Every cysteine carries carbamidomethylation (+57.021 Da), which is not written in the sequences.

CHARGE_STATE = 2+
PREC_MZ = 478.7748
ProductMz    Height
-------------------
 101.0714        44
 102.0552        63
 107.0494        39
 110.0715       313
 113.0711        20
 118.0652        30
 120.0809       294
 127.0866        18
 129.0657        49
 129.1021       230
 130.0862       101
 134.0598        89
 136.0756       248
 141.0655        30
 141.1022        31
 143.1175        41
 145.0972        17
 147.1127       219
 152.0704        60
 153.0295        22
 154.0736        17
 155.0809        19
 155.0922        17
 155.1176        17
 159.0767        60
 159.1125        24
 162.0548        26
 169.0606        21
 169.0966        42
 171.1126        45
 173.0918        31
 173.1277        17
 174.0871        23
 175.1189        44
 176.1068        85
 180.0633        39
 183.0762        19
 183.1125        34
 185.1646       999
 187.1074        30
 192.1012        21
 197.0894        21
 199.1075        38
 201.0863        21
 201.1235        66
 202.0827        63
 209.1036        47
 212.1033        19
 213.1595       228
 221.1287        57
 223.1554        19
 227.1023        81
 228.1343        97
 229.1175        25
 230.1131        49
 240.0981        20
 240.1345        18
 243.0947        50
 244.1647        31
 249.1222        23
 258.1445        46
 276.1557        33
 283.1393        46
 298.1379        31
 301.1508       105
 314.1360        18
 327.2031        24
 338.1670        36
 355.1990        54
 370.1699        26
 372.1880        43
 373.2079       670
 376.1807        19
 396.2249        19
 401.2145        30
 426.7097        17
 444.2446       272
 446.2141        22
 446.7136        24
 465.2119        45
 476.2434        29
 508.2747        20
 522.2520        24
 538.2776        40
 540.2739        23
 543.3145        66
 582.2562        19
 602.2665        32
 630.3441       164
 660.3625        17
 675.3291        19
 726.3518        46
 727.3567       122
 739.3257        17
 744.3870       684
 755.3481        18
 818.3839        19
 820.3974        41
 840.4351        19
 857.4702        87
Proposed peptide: VINSVAPEK
Assignment confidence: almost certain, 99%
Elemental formula: C42H73N11O14
Bonds covered: 8 of 8
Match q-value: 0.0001
Protein: C-1-tetrahydrofolate synthase, cytoplasmic (mthfd1b, Q7ZVV5)
Residues: 113-121
Species: Danio rerio
Order not fixed by the main ion series: none
Assignments:
| m/z | ion |
|---|---|
| 147.1127 | y1 |
| 276.1557 | y2 |
| 373.2079 | y3 |
| 444.2446 | y4 |
| 543.3145 | y5 |
| 630.3441 | y6 |
| 744.3870 | y7 |
| 857.4702 | y8 |
| 213.1595 | b2 |
| 327.2031 | b3 |
| 129.1021 | y1-18 |
| 130.0862 | y1-17 |
| 258.1445 | y2-18 |
| 355.1990 | y3-18 |
| 727.3567 | y7-17 |
| 396.2249 | b4-18 |
| 185.1646 | a2 |
| 141.1022 | internal-AP-28 |
| 143.1175 | internal-VA-28 |
| 159.1125 | internal-SV-28 |
| 169.0966 | internal-AP |
| 171.1126 | internal-VA |
| 174.0871 | internal-NS-28 |
| 187.1074 | internal-SV |
| 199.1075 | internal-PE-28 |
| 202.0827 | internal-NS |
| 227.1023 | internal-PE |
| 228.1343 | internal-IN |
| 283.1393 | internal-NSV-18 |
| 298.1379 | internal-APE |
| 301.1508 | internal-NSV |
| 372.1880 | internal-NSVA |
| 102.0552 | imm. E |

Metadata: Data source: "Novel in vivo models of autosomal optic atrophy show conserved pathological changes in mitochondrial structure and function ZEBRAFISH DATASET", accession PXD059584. The analysed material came from Danio rerio. Recorded for this sample: material: larval heads. The proteins had been digested by trypsin. Mass spectrometer: Q Exactive. Peaks come from MaxQuant's processed lists, in which most multiply charged fragments are given as 1+.